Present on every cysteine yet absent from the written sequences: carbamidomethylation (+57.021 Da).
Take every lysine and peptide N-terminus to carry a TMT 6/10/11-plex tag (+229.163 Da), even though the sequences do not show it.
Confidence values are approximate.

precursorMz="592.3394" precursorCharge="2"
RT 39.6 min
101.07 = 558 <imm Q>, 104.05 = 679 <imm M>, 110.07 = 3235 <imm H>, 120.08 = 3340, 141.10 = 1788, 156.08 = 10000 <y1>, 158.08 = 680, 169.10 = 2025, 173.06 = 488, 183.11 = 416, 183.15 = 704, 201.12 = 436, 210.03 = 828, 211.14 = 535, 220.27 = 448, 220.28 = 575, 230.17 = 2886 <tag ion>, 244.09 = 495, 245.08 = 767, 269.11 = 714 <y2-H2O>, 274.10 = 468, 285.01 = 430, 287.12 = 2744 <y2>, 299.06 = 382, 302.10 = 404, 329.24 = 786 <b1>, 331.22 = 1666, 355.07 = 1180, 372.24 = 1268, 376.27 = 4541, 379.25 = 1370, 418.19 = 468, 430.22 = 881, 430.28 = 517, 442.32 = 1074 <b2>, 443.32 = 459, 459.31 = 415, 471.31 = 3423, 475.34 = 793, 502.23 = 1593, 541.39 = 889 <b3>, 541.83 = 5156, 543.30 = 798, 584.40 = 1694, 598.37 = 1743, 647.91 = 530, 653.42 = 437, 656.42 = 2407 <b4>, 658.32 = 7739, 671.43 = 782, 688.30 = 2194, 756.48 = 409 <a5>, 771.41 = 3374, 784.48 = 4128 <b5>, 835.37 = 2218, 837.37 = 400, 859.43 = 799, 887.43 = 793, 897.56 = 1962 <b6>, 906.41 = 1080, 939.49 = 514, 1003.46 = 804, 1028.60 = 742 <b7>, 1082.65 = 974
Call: VIVDQIMH
Confidence: 0.99
Alternatives: n/a
Mods: only the fixed ones
Formula: C50[13C]4H91N12[15N]O14S
Theoretical neutral mass: 1182.6634 Da
Precursor mass error: +0.7 ppm
Bonds covered: 7 of 7
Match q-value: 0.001
Measured neutral mass: 1182.664 Da
Order not shown by the fragments: none

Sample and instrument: The sample under study is from Oceanidesulfovibrio marinus. The sample: run type: fraction series; strain: CS1; material: cells. Peptides were produced with trypsin as the protease. Fragmentation by HCD; spectra measured on Q Exactive Plus.